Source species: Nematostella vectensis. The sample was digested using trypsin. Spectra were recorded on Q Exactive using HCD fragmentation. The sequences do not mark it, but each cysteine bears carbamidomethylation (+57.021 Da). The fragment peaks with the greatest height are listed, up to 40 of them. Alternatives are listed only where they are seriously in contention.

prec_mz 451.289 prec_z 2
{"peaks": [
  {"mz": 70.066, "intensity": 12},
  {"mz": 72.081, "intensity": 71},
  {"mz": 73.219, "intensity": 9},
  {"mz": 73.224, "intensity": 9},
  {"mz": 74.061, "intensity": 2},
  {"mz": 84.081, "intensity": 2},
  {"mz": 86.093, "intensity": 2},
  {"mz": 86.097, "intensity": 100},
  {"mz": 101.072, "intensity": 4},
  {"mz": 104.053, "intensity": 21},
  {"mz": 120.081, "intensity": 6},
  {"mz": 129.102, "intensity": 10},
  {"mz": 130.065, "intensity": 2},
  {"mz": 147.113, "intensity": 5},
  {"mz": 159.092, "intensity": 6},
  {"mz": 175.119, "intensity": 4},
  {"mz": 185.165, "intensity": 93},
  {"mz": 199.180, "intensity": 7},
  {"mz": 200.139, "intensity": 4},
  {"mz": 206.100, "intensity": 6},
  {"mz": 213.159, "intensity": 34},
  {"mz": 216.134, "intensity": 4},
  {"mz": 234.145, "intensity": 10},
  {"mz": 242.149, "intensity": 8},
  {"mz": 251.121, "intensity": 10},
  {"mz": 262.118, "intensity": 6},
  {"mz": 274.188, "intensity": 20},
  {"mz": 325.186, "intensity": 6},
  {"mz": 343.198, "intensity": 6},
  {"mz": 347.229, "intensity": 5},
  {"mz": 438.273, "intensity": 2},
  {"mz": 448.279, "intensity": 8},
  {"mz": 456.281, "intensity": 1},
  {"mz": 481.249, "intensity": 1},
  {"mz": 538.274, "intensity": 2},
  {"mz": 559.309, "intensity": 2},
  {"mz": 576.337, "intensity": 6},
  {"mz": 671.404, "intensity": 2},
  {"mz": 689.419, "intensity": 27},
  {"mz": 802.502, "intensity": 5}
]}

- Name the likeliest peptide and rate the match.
  VLLQTISK
Estimated confidence: 0.99

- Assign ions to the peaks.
  72.081 → imm. V
74.061 → imm. T
84.081 → imm. K-NH3
86.097 → imm. L/I
101.072 → imm. Q
129.102 → y1-H2O
147.113 → y1
185.165 → a2
213.159 → b2
216.134 → y2-H2O
234.145 → y2
242.149 → int(LQ)
325.186 → int(LQT-H2O)
343.198 → int(LQT)
347.229 → y3
448.279 → y4
456.281 → int(LLQT)
559.309 → y5-NH3
576.337 → y5
671.404 → y6-H2O
689.419 → y6
802.502 → y7

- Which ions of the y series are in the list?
  y1, y2, y3, y4, y5, y6 and y7.